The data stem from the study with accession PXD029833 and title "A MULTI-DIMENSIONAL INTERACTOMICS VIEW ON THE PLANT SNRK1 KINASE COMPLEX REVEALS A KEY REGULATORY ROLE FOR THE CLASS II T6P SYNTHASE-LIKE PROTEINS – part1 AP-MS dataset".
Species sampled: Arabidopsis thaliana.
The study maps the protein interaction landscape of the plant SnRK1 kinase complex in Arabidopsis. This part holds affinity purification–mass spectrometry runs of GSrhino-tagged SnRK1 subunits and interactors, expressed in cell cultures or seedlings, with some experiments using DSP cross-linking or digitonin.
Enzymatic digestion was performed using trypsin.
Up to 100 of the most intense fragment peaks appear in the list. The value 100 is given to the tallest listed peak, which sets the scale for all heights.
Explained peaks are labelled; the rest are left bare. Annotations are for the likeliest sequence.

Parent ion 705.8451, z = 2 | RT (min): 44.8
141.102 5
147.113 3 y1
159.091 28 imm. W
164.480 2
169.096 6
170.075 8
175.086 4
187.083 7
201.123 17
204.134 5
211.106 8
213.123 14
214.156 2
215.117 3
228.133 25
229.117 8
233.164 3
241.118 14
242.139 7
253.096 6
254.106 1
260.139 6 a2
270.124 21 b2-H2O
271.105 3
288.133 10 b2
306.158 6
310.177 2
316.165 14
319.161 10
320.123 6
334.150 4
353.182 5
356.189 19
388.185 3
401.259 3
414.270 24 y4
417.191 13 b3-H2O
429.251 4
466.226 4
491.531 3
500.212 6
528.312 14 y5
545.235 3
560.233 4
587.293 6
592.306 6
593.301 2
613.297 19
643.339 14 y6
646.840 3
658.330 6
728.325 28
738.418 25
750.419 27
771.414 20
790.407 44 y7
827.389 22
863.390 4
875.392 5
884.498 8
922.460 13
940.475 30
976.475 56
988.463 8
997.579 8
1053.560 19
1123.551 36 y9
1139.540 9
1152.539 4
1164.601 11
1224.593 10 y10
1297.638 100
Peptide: WTFWFDNPAVK, 99%
Formula: C71H91N15O16
Calculated monoisotopic mass: 1409.6768 Da
Mass error: -0.8 ppm
Cleavages seen: 7 of 10
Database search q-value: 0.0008
Observed mass: 1409.676 Da
Specificity: one end was not made by the enzyme
Order taken from the database: F3-W4, P8-V10